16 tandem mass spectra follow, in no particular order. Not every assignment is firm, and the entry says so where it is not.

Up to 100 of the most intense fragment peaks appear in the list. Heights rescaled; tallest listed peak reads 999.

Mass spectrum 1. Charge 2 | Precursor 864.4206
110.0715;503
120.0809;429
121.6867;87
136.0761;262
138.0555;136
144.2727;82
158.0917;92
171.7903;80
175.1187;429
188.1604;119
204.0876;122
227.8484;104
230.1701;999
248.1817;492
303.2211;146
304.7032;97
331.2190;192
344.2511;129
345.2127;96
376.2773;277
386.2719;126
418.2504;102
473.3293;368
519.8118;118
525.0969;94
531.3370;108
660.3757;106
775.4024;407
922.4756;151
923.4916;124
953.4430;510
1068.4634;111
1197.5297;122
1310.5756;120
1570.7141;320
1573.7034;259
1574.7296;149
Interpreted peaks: 120.0809 imm F; 136.0761 imm Y; 158.0917 y1-NH3+; 175.1187 y1+; 230.1701 tag ion; 303.2211 a1+; 331.2190 b1+; 418.2504 b2+; 531.3370 b3+; 660.3757 b4+; 775.4024 b5+; 922.4756 b6+; 953.4430 y7+; 1068.4634 y8+; 1310.5756 y10+
Putative peptide: (+229.16)-TSLEDFYLDE(-18.01)ER
Estimated confidence: speculative
Lower-ranked matches: (+229.16)-TSLEDFYLDEE(-18.01)R - speculative; (+229.16)-TSLEDFYLD(-18.01)EER - speculative
These differ only in where the modification sits.
Precursor neutral mass: 1726.827 Da

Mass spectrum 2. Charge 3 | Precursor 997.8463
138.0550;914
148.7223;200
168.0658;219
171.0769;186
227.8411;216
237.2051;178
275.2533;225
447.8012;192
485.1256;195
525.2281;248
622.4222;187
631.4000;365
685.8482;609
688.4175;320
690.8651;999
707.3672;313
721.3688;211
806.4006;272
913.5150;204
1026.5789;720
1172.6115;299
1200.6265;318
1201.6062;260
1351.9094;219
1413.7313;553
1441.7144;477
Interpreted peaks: 171.0769 int. P(+15.99)G; 525.2281 int. P(+15.99)GPP(+15.99)GS; 631.4000 y4+; 685.8482 b13++; 688.4175 y5+; 690.8651 y13++; 721.3688 b14++; 806.4006 b16++; 913.5150 y8+; 1026.5789 y9+; 1200.6265 b11+; 1413.7313 a14+; 1441.7144 b14+
Putative peptide: (+229.16)-GDRGETGAVGAP(+15.99)GAP(+15.99)GPP(+15.99)GSP(+15.99)GPAGPTGK(+229.16)
Estimated confidence: speculative
Precursor neutral mass: 2990.517 Da

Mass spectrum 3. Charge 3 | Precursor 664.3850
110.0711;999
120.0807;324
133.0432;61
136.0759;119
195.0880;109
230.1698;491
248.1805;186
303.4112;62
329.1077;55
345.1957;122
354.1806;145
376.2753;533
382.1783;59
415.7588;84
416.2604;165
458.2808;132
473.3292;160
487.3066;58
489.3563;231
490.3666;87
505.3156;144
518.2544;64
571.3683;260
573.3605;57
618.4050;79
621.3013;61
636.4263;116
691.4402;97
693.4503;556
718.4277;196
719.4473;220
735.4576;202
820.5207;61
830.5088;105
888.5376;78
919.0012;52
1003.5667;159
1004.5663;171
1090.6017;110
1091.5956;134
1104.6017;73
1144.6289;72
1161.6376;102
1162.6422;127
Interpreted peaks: 110.0711 imm H; 120.0807 imm F; 195.0880 int. HG; 230.1698 tag ion; 345.1957 b1+; 376.2753 y1+; 415.7588 y5++; 458.2808 b2+; 489.3563 y2+; 571.3683 b3+; 636.4263 y3+; 693.4503 y4+; 718.4277 b4+; 830.5088 y5+; 888.5376 b5+; 1003.5667 b6+; 1004.5663 b6+ isotope; 1090.6017 b7+; 1091.5956 b7+ isotope; 1161.6376 b8+; 1162.6422 b8+ isotope
Putative peptide: (+229.16)-DLLFK(+42.01)DSAHGFLK(+229.16)
Estimated confidence: good
Calculated monoisotopic mass: 1990.1293 Da
Precursor error: +1.9 ppm
From protein: Serotransferrin (TF, P02787)
Position in protein: 311-323
Precursor neutral mass: 1990.133 Da

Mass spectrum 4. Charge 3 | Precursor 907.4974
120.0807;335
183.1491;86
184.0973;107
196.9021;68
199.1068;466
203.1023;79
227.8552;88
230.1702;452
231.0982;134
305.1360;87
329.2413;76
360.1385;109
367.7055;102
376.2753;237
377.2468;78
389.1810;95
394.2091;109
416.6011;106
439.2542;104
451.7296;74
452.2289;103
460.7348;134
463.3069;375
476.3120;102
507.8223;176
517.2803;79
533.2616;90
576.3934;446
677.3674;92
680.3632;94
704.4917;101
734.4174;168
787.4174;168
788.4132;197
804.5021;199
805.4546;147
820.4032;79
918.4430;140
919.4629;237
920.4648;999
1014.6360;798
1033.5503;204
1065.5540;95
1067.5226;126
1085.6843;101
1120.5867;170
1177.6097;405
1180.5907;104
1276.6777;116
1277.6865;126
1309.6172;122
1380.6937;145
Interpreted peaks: 120.0807 imm F; 203.1023 int. TE-CO; 230.1702 tag ion; 231.0982 int. TE; 329.2413 b1+; 360.1385 int. TEE; 376.2753 y1+; 439.2542 int. PLK(+100.02); 463.3069 y2+; 476.3120 b2+; 507.8223 y6++; 576.3934 y3+; 734.4174 b5+; 787.4174 b6-H2O+; 788.4132 b6-NH3+; 804.5021 y4+; 805.4546 b6+; 920.4648 b7+; 1014.6360 y6+; 1033.5503 b8+; 1085.6843 y7+; 1120.5867 b9+; 1177.6097 b10+; 1276.6777 b11+; 1277.6865 b11+ isotope
Putative peptide: (+229.16)-VFSNGADLSGVTEEAPLK(+100.02)LSK(+229.16)
Estimated confidence: good
Calculated monoisotopic mass: 2719.4686 Da
Precursor error: +0.7 ppm
From protein: Alpha-1-antitrypsin (SERPINA1, P01009)
Position in protein: 335-355
Precursor neutral mass: 2719.470 Da

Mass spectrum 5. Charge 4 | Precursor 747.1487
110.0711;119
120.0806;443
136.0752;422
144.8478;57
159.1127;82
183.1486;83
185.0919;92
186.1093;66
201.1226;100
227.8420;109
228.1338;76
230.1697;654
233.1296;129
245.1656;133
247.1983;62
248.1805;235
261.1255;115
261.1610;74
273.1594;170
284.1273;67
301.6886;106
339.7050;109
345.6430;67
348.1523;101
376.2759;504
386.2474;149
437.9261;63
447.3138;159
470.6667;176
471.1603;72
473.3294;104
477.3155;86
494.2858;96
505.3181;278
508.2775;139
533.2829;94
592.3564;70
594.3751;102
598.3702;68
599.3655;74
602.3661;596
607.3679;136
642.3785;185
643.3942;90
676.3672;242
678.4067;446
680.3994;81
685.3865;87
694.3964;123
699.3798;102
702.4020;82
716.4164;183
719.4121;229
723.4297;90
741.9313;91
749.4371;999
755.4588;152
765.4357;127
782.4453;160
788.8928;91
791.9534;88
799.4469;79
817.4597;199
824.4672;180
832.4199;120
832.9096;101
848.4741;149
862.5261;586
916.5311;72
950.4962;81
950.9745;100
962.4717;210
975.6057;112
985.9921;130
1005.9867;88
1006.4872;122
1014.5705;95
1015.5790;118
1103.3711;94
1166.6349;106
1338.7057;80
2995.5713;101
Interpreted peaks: no ion series assigned
Putative peptide: no peptide assigned
Precursor neutral mass: 2984.566 Da

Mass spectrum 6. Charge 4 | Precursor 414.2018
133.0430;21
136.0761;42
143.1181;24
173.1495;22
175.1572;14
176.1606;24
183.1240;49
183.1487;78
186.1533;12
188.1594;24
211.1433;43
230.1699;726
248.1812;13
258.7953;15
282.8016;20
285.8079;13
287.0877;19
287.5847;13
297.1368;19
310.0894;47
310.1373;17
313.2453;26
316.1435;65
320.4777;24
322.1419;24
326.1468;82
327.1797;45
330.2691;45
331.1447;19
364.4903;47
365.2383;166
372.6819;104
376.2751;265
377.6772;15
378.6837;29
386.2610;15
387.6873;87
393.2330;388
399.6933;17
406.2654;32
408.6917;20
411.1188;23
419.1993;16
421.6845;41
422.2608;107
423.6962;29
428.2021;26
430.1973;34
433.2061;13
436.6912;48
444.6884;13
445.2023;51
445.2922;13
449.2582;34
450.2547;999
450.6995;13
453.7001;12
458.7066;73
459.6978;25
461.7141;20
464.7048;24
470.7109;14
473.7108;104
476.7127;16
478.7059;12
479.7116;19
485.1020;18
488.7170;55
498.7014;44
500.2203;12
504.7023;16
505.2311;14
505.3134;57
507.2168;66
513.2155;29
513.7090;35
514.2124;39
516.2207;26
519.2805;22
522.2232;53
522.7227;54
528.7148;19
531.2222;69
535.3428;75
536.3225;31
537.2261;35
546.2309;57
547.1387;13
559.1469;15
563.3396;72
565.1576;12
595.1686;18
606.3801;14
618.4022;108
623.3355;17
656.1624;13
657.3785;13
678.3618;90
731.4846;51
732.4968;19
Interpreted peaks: 133.0430 imm C(cam); 136.0761 imm Y; 230.1699 tag ion; 316.1435 y9++++; 365.2383 a1+; 376.2751 y1+; 393.2330 b1+; 422.2608 a2+; 436.6912 y5-NH3++; 445.2023 y5++; 450.2547 b2+; 479.7116 y6-H2O++; 488.7170 y6++; 519.2805 y2-NH3+; 535.3428 a3+; 537.2261 y7-H2O++; 546.2309 y7++; 563.3396 b3+; 623.3355 y3+; 678.3618 b4+
Putative peptide: (+229.16)-YGLDSDLSC(+57.02)K(+229.16) with a calcium ion in place of two protons (+37.947 Da) (unlocalised)
Estimated confidence: good
From protein: Pigment epithelium-derived factor (SERPINF1, P36955)
Position in protein: 253-262
Precursor neutral mass: 1652.778 Da

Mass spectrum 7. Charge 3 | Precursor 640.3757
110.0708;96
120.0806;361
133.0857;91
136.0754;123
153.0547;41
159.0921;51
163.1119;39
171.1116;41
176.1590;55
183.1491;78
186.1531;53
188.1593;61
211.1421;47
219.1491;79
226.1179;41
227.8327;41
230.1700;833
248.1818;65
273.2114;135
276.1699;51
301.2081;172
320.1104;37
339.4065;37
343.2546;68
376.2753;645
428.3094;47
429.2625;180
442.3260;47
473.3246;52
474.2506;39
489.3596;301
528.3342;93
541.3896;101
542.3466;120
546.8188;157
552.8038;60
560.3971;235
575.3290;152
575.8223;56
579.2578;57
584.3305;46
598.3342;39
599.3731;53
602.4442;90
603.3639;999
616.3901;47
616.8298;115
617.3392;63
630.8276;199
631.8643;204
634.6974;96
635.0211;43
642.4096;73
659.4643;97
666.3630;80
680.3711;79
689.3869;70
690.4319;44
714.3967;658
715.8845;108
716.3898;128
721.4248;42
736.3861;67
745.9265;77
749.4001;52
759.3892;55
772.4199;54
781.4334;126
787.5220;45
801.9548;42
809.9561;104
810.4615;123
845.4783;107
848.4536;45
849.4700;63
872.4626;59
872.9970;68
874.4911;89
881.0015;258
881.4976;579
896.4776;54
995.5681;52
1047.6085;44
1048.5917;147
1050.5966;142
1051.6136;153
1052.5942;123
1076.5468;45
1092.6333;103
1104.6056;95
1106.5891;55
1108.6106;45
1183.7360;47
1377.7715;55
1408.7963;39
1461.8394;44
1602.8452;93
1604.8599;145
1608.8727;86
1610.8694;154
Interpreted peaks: no ion series assigned
Putative peptide: unidentified
Precursor neutral mass: 1918.105 Da

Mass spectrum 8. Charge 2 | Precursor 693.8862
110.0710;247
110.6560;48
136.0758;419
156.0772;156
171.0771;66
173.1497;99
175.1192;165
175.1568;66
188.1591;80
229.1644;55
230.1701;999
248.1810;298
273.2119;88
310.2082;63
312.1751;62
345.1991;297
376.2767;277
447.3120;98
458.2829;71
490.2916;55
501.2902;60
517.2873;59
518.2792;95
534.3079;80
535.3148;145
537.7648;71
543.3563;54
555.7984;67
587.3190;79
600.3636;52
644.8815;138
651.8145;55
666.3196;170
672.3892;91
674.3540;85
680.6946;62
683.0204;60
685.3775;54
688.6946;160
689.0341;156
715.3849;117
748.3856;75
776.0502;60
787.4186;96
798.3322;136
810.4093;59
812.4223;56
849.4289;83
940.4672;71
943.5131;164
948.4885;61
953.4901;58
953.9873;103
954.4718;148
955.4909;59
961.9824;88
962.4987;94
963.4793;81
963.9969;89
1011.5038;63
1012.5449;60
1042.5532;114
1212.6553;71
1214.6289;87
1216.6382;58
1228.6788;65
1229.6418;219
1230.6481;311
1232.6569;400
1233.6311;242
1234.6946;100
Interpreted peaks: 230.1701 tag ion; 345.1991 b1+; 376.2767 y1+; 447.3120 y2+; 501.2902 b3+; 600.3636 b4+; 672.3892 y5+; 685.3775 precursor-NH3++; 715.3849 b5+; 787.4186 y6+; 940.4672 b8+; 943.5131 y8+; 1011.5038 b9+
Putative peptide: (+229.16)-DVGVDN(-17.03)AGAK(+229.16)
Estimated confidence: fair
Precursor neutral mass: 1385.758 Da

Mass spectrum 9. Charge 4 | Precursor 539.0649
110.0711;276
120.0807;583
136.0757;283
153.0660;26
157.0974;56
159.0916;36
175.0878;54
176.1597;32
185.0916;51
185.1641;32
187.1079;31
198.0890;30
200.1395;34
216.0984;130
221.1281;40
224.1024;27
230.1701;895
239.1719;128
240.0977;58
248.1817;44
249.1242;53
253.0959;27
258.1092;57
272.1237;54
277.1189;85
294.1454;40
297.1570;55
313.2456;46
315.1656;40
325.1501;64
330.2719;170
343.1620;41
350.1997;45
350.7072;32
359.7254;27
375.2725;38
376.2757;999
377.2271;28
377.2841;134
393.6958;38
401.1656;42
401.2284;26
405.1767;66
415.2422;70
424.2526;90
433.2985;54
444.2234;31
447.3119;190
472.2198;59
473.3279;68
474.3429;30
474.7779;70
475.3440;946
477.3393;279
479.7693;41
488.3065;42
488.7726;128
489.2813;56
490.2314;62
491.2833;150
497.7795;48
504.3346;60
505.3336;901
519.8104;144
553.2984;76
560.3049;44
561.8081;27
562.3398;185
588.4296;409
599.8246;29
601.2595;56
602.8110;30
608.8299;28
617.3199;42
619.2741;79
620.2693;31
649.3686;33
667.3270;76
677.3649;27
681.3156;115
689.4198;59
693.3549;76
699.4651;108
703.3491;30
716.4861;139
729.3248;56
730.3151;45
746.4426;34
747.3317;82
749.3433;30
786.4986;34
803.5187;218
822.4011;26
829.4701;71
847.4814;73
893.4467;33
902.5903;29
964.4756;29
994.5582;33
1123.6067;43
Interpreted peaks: 120.0807 imm F; 157.0974 int. PS-CO; 185.0916 int. PS; 187.1079 int. VS; 198.0890 int. SQ-H2O; 216.0984 int. SQ; 221.1281 int. TF-CO; 230.1701 tag ion; 240.0977 int. EQ-H2O; 249.1242 int. TF; 258.1092 int. EQ; 277.1189 int. FE; 297.1570 int. QVS-H2O; 315.1656 int. QVS; 330.2719 a1+; 343.1620 int. PSGT; 376.2757 y1+; 405.1767 int. FEQ; 415.2422 b6-H2O++; 424.2526 b6++; 475.3440 y2+; 477.3393 a2+; 488.3065 b2-NH3+; 488.7726 b7-H2O++; 490.2314 int. PSGTF; 497.7795 b7++; 505.3336 b2+; 553.2984 b8-H2O++; 588.4296 y3+; 617.3199 b9-H2O++; 619.2741 int. PSGTFE; 689.4198 b4+; 699.4651 y4-NH3+; 716.4861 y4+; 746.4426 b5+; 786.4986 y5-NH3+; 803.5187 y5+; 829.4701 b6-H2O+; 847.4814 b6+; 902.5903 y6+; 994.5582 b7+; 1123.6067 b8+
Putative peptide: K(+229.16)FPSGTFEQVSQLVK(+229.16)
Estimated confidence: fair
Lower-ranked matches: (+229.16)-KFPSGTFEQVSQLVK(+229.16) - speculative
These differ only in where the modification sits.
From protein: Vitamin D-binding protein (GC, P02774)
Position in protein: 51-65
Precursor neutral mass: 2152.230 Da

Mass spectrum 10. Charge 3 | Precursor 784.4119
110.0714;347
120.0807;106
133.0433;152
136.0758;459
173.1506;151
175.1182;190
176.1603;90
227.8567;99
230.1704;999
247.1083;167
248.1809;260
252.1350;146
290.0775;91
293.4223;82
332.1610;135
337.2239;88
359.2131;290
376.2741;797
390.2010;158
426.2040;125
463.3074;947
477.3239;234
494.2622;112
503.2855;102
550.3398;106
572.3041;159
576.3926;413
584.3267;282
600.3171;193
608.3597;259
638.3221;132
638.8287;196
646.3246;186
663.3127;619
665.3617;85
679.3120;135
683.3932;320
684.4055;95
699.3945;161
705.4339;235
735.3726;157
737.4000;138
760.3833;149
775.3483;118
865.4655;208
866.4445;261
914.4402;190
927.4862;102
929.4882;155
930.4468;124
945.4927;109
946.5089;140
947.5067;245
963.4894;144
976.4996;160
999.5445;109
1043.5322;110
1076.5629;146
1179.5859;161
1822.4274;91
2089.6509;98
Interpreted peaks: 136.0758 imm Y; 230.1704 tag ion; 359.2131 b1+; 376.2741 y1+; 477.3239 y2+; 600.3171 b3+; 608.3597 y3+; 638.3221 y9++; 638.8287 y9++ isotope; 699.3945 b4+; 737.4000 y4+; 866.4445 y5+; 945.4927 b6-H2O+; 963.4894 b6+; 976.4996 y6-H2O+; 1076.5629 b7+
Putative peptide: (+229.16)-EP(+15.99)QVYTLPPSQEEMTK(+229.16)
Estimated confidence: tentative
Lower-ranked matches: (+229.16)-EPQVYTLP(+15.99)PSQEEMTK(+229.16) - speculative; (+229.16)-EPQVYTLPP(+15.99)SQEEMTK(+229.16) - speculative
These differ only in where the modification sits.
Precursor neutral mass: 2350.214 Da

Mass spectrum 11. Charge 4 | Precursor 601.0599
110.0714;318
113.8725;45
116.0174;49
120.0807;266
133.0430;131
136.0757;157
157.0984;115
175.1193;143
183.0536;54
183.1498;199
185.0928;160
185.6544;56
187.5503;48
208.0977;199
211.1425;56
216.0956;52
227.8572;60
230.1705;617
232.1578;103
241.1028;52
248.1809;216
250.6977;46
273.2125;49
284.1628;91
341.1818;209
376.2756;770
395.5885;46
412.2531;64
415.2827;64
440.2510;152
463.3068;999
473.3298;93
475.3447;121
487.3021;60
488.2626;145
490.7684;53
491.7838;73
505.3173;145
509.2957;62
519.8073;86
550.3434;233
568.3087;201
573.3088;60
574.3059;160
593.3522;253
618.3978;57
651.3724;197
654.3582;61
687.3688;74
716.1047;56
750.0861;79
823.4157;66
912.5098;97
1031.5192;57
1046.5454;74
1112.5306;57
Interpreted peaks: 110.0714 imm H; 120.0807 imm F; 133.0430 imm C(cam); 157.0984 a2+; 183.1498 int. PI-CO; 185.0928 b2+; 211.1425 int. PI; 230.1705 tag ion; 232.1578 y2++; 284.1628 b3+; 341.1818 b4+; 376.2756 y1+; 412.2531 a5+; 440.2510 b5+; 463.3068 y2+; 568.3087 b6+; 651.3724 y4+
Putative peptide: SPVGVQPILNEHTFC(+57.02)AGMSK(+229.16)
Estimated confidence: good
Calculated monoisotopic mass: 2400.2133 Da
Precursor error: -1.2 ppm
From protein: Haptoglobin (HP, P00738)
Position in protein: 326-345
Precursor neutral mass: 2400.210 Da

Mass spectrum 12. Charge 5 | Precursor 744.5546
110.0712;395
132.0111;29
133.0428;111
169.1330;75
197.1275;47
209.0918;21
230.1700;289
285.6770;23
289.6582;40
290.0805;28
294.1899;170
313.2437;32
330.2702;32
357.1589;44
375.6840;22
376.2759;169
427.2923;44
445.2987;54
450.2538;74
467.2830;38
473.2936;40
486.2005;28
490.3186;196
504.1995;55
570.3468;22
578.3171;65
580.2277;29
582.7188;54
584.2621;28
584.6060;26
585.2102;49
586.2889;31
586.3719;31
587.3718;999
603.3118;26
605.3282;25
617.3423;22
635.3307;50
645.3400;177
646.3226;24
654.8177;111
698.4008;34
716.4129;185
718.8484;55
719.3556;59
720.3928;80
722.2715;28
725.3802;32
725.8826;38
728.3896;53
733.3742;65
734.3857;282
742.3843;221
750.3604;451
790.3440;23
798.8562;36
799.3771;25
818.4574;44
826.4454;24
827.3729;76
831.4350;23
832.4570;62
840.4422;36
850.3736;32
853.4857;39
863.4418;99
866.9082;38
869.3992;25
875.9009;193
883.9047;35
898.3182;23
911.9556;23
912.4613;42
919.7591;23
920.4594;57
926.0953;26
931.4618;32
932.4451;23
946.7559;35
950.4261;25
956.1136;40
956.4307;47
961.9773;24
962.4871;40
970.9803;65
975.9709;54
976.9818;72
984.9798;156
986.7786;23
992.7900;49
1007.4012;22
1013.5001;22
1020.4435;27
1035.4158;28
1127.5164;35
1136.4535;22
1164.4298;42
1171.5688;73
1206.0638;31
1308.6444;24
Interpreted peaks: 110.0712 imm H; 133.0428 imm C(cam); 230.1700 tag ion; 285.6770 y3-NH3++; 290.0805 int. C(+57.02)E; 294.1899 y3++; 376.2759 y1+; 445.2987 int. SK(+229.16); 450.2538 b2+; 473.2936 y2-NH3+; 486.2005 int. VC(+57.02)EP; 490.3186 y2+; 570.3468 y3-NH3+; 578.3171 b3+; 580.2277 int. PGC(+57.02)GAH; 584.2621 y14+++; 586.2889 y8++; 587.3718 y3+; 605.3282 int. C(+57.02)SK(+229.16); 635.3307 b4+; 654.8177 y9++; 698.4008 y4-H2O+; 716.4129 y4+; 718.8484 y11++; 719.3556 y11++ isotope; 725.3802 b9-H2O++; 725.8826 b9-H2O++ isotope; 734.3857 b9++; 750.3604 b5+; 790.3440 y12-NH3++; 798.8562 y12++; 827.3729 y13++; 831.4350 b11-H2O++; 840.4422 b11++; 863.4418 b6+; 875.9009 y14++; 911.9556 b12-NH3++; 912.4613 b12-NH3++ isotope; 920.4594 b12++; 975.9709 b13-H2O++; 984.9798 b13++; 1013.5001 y6+; 1020.4435 y16++; 1171.5688 y8+; 1206.0638 b18++; 1308.6444 y9+
Putative peptide: (+229.16)-GYQGDLC(+57.02)SK(+229.16)P(+15.99)VC(+57.02)EPGC(+57.02)GAHGTC(+57.02)HEPNK(+229.16)
Estimated confidence: tentative
Lower-ranked matches: (+229.16)-GYQGDLC(+57.02)SK(+229.16)PVC(+57.02)EP(+15.99)GC(+57.02)GAHGTC(+57.02)HEPNK(+229.16) - speculative
These differ only in where the modification sits.
Precursor neutral mass: 3717.737 Da

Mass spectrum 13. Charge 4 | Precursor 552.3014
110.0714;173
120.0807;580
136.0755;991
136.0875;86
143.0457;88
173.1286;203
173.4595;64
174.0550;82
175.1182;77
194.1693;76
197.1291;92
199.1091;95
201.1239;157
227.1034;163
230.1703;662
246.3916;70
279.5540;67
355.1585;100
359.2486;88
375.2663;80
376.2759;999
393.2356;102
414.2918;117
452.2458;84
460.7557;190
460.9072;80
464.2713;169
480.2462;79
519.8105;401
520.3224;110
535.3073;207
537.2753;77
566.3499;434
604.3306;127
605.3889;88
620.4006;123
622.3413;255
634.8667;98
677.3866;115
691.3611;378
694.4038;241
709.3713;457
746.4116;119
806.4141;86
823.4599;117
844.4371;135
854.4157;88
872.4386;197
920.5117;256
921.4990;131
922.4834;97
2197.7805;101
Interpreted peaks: 136.0755 imm Y; 173.1286 int. LS-CO; 199.1091 int. TP; 201.1239 int. LS; 227.1034 int. PE; 230.1703 tag ion; 355.1585 int. PEQ; 359.2486 y1-NH3+; 376.2759 y1+; 393.2356 b1+; 452.2458 y5-NH3++; 460.7557 y5++; 464.2713 b2+; 535.3073 b3+; 566.3499 y2+; 604.3306 b4-H2O+; 622.3413 b4+; 677.3866 y3-NH3+; 691.3611 b5-H2O+; 694.4038 y3+; 709.3713 b5+; 823.4599 y4+; 844.4371 a6+; 854.4157 b6-H2O+; 872.4386 b6+; 920.5117 y5+
Putative peptide: (+229.16)-YAASSYLSLTPEQW(+3.99)K(+229.16)
Estimated confidence: good
Calculated monoisotopic mass: 2205.1723 Da
Precursor error: +1.9 ppm
Precursor neutral mass: 2205.176 Da

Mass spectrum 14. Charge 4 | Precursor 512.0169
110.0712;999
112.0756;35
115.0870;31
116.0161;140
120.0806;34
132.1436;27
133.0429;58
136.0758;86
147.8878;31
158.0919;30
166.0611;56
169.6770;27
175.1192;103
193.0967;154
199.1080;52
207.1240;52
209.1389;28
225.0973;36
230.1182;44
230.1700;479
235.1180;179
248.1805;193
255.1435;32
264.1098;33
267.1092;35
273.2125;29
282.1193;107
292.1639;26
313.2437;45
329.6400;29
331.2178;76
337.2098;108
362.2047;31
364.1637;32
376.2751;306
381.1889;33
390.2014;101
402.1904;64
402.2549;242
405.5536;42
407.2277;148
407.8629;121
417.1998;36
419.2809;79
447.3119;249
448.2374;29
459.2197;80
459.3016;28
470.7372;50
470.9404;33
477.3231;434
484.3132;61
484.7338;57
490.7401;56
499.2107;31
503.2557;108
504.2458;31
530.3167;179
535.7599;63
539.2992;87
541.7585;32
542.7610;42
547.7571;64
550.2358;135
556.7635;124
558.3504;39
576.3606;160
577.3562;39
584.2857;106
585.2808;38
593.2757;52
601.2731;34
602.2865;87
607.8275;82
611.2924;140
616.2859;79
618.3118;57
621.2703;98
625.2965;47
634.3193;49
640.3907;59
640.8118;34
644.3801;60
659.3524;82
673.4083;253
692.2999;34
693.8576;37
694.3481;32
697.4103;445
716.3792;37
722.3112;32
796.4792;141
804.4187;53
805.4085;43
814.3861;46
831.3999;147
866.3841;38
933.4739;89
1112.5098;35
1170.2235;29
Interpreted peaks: no ion series assigned
Putative peptide: not identified
Precursor neutral mass: 2044.038 Da

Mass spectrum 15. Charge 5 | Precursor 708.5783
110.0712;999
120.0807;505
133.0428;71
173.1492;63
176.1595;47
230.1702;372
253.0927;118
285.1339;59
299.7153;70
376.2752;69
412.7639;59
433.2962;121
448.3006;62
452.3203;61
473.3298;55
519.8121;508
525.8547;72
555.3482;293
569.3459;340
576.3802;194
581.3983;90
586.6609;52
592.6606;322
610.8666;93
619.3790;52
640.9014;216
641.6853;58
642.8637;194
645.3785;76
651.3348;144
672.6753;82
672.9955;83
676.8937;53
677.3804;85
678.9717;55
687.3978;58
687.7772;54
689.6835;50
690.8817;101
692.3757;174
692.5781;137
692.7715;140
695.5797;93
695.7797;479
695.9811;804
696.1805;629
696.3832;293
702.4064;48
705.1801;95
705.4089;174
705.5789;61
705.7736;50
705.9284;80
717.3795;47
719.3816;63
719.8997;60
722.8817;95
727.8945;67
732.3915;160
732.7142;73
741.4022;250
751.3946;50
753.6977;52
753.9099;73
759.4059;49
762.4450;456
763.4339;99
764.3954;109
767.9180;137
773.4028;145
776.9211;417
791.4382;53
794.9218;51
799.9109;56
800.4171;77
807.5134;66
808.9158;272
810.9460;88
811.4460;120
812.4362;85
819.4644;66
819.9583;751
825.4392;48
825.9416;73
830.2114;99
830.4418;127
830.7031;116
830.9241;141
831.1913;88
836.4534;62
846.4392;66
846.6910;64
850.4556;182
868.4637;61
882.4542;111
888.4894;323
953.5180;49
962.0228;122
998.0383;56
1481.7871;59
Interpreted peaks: no ion series assigned
Putative peptide: unidentified
Precursor neutral mass: 3537.855 Da

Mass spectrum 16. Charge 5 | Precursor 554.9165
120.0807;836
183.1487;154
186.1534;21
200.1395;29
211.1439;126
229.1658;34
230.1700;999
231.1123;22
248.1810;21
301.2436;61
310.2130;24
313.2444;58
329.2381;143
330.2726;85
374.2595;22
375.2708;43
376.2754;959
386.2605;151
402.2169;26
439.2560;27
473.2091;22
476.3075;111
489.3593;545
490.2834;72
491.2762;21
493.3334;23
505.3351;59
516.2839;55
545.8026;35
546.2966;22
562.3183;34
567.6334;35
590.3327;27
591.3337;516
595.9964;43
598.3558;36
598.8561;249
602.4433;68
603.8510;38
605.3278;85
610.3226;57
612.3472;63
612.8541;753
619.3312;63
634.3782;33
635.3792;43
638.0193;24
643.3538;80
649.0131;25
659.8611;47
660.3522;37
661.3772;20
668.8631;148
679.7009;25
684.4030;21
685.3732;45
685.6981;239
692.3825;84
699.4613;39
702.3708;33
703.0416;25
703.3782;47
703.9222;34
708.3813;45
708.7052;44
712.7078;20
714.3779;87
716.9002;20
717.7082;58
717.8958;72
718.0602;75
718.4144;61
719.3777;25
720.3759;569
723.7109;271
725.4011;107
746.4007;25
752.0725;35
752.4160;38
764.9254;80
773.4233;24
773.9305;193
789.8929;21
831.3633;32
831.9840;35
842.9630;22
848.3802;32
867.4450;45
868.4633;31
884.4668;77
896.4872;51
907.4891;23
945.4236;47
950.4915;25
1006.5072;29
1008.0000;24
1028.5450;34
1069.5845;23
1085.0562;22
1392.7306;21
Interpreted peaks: no ion series assigned
Putative peptide: no peptide assigned
Precursor neutral mass: 2769.546 Da

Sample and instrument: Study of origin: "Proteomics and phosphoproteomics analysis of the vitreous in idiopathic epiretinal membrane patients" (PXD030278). Origin (species): Homo sapiens. The sample: material: vitreous humor. Proteins were proteolysed with trypsin. MS instrument: Orbitrap Exploris 480 | fragmentation: HCD.